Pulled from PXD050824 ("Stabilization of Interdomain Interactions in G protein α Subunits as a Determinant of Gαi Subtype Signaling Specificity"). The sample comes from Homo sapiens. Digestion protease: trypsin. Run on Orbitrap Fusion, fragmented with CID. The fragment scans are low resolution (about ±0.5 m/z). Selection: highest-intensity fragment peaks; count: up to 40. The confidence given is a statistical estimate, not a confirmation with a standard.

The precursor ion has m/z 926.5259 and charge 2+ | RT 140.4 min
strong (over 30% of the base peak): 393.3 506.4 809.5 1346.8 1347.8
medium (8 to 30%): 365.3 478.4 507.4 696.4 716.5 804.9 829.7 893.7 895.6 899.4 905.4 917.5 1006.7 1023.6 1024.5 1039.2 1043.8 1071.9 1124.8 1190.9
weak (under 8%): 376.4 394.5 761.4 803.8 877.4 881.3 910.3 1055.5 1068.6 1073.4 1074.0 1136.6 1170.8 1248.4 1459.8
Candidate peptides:
1) (+229.16)-YIPLIVDIC(+57.02)C(+57.02)K(+229.16) | secure
Modifications: a TMT 6/10/11-plex tag on the N-terminus, carbamidomethylation on C9, carbamidomethylation on C10 and a TMT 6/10/11-plex tag on K11 | Elemental formula: C79[13C]8H144N16[15N]2O21S2 | Monoisotopic mass: 1851.0404 Da | Precursor error: -1.7 ppm | Intensity explained: 69% | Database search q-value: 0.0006
Labelled peaks: 1346.8 is y9, 506.4 is b2, 1347.8 is y9 iso1, 809.5 is y4, 393.3 is b1, 829.7 is b5, 1043.8 is b7, 1023.6 is y6, 696.4 is y3, 365.3 is a1, 507.4 is b2 iso1, 1006.7 is y6-NH3, 1024.5 is y6 iso1, 917.5 is p-H2O^2, 478.4 is a2, 716.5 is b4, 1136.6 is y7, 376.4 is y1